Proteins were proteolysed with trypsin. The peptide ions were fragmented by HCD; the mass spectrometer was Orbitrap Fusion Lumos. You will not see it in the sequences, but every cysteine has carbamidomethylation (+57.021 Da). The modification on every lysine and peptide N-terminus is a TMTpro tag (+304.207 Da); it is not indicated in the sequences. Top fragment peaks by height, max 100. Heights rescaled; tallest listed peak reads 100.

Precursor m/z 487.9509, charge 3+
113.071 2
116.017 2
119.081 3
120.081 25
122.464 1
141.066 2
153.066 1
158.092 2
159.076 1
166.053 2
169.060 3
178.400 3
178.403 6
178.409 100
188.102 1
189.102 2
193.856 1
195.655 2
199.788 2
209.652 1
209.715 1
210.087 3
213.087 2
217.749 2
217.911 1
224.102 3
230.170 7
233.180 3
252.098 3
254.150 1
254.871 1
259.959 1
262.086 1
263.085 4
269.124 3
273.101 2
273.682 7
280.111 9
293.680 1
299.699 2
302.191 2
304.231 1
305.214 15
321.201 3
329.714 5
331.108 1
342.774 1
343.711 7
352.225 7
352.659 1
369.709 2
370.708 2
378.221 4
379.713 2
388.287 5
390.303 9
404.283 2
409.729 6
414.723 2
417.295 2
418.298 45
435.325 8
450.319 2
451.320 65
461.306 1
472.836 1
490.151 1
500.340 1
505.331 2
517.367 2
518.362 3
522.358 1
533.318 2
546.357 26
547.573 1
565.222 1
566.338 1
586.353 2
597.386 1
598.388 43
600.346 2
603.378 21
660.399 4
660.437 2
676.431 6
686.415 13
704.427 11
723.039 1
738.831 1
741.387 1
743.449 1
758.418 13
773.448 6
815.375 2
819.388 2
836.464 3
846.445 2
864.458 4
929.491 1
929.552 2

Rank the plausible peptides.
{"LQGTCFK": "confident"}

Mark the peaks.
ion	m/z
y1	451.320
y2	598.388
y2(2+)	299.699
y3	758.418
y3(2+)	379.713
b1	418.298
b2	546.357
b3	603.378
b4	704.427
b5	864.458
y3-NH3	741.387
b3-NH3	586.353
b4-H2O	686.415
b5-H2O	846.445
a1	390.303
a2	518.362
a4	676.431
a5	836.464
int(GT-H2O)	141.066
int(GT)	159.076
int(TC)	262.086
immonium F	120.081
tag ion	305.214

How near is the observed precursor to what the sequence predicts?
The calculated value is m/z 487.9508, and the resulting error is +0.1 ppm.

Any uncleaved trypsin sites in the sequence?
None were missed.